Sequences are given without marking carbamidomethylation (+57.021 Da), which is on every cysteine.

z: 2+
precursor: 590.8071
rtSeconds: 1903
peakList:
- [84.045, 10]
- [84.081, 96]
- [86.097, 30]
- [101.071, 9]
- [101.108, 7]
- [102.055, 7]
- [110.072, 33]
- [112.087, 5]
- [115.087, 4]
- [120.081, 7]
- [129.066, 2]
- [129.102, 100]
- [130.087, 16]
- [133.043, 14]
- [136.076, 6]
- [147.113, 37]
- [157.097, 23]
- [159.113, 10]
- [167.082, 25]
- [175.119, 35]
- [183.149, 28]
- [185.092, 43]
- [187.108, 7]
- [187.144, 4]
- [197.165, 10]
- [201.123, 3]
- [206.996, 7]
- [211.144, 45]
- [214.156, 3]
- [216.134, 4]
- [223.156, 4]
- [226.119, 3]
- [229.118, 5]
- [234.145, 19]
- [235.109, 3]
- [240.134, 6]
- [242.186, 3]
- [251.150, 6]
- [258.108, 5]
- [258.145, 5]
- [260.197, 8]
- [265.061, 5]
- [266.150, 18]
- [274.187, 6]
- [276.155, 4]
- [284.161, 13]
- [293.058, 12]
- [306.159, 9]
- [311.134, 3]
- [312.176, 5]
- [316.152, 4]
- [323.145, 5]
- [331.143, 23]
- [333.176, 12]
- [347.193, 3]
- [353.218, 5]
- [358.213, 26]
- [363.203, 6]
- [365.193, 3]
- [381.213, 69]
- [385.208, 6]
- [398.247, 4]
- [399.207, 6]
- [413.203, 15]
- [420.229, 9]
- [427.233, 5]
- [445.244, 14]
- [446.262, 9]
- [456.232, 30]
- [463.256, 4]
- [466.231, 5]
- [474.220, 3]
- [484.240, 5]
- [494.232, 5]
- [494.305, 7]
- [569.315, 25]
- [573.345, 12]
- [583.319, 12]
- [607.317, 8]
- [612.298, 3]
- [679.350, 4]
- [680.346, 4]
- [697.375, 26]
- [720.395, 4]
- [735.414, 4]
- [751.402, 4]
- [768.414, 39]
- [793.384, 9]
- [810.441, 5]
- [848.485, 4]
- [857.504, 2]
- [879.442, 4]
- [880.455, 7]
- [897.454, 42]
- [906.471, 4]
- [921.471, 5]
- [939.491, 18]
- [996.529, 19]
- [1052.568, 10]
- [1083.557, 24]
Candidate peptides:
* PSVEAQLGSHR (prob. 99%)
Source protein: Plectin (PLEC, Q15149)
Protein's organism: Homo sapiens
Measured neutral mass: 1179.600 Da
Order taken from the database: none
Interpreted peaks:
- 185.092: b2
- 897.454: y8
- 768.414: y7
- 175.119: y1
- 110.072: H immonium
- 456.232: y4
- 86.097: L/I immonium
- 697.375: y6
- 167.082: b2-H2O
- 569.315: y5
- 1083.557: y10
- 157.097: a2
- 996.529: y9
- 266.150: b3-H2O
- 413.203: b4
- 284.161: b3
- 84.045: E-H2O immonium
- 101.071: Q immonium
- 102.055: E immonium
- 240.134: int(LGS-H2O)
- 399.207: y3
- 385.208: a4
- 258.145: int(LGS)
- 312.176: y2
- 466.231: b5-H2O
- 112.087: R-NH3 immonium
- 484.240: b5
- 316.152: int(SVE)
- 680.346: y6-NH3
- 276.155: y5-H2O++
- 879.442: y8-H2O
- 612.298: b6

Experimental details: Sampled organism(s): Homo sapiens. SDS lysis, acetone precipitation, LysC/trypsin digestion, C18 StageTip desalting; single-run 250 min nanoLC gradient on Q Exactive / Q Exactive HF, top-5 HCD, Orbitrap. Recorded for this sample: material: cell line; strain: OVCAR5. These are HCD spectra.